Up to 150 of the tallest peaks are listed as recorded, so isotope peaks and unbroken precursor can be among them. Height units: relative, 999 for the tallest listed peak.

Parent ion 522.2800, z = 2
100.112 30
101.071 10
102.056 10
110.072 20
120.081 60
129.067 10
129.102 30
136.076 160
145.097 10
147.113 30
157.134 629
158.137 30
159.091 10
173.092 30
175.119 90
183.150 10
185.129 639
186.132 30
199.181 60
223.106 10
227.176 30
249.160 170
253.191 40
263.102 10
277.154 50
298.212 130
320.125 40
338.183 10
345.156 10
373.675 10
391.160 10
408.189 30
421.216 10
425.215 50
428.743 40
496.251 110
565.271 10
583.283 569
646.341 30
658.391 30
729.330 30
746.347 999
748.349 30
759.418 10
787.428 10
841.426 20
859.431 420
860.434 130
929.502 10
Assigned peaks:
175.119: y1 +R
338.183: y2 +Y
425.215: y3 +S
496.251: y4 +A
583.283: y5 +S
746.347: y6 +Y
373.675: y6 2+
859.431: y7 +I
185.129: b2 +AL
298.212: b3 +I
408.189: y3-NH3
565.271: y5-H2O
841.426: y7-H2O
421.216: y7-H2O 2+
157.134: a2
199.181: int(LI-CO)
227.176: int(LI)
249.160: int(IY-CO)
277.154: int(IY)
136.076: immonium Y
158.137: a2 iso1
186.132: b2 iso1
860.434: y7 iso1
Peptide: ALIYSASYR (prob. 0.99)
Calculated mass: 1042.5447 Da
Cleavages seen: 7 of 8
Source protein: Immunoglobulin kappa variable 6-15 (Igkv6-15, A0A140T8M5)
Protein positions: 66-74
Taxon: Mus musculus
Precursor neutral mass: 1042.545 Da

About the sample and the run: Material from Mus musculus was analysed. Recorded for this sample: material: brain. Proteolytic enzyme: trypsin. Which instrument? Q Exactive.